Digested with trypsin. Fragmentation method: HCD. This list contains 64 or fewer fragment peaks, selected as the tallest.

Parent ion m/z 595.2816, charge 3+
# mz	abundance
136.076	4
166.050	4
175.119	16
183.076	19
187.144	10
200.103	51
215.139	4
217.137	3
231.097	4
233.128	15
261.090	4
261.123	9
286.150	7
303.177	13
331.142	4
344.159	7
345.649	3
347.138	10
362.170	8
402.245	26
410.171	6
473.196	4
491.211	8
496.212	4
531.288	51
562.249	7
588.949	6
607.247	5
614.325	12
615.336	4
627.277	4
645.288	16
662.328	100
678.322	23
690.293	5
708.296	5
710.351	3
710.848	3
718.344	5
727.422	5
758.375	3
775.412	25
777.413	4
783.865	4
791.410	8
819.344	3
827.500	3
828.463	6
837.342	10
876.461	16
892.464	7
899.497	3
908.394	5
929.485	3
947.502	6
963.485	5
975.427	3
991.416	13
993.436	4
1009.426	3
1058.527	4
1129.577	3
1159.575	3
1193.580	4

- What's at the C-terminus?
  Arginine, i.e. R.

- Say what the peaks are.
  175.119 -> y1, 303.177 -> y2, 402.245 -> y3, 531.288 -> y4, 662.328 -> y5, 775.412 -> y6, 876.461 -> y7, 947.502 -> y8, 200.103 -> b2, 347.138 -> b3, 708.296 -> b6, 837.342 -> b7, 1009.426 -> b9, 286.150 -> y2-NH3, 929.485 -> y8-H2O, 1058.527 -> y9-H2O, 1159.575 -> y10-H2O, 710.351 -> y12-H2O++, 710.848 -> y12-NH3++, 783.865 -> y13-H2O++, 183.076 -> b2-NH3, 690.293 -> b6-H2O, 991.416 -> b9-H2O, 187.144 -> int. TI-CO, 215.139 -> int. TI, 231.097 -> int. TE, 233.128 -> int. PY-CO, 261.090 -> int. ME, 261.123 -> int. PY, 344.159 -> int. PYT-H2O, 362.170 -> int. PYT, 491.211 -> int. PYTE, 562.249 -> int. PYTEA, 136.076 -> immonium Y

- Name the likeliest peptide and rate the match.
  {"AQM[Oxidation]PYTEATIMEVQR": "99%"}

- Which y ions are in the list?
  y1, y2, y3, y4, y5, y6, y7 and y8.

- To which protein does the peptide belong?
  Cytochrome P450 2U1 (CYP2U1, Q7Z449), residues 398 to 412.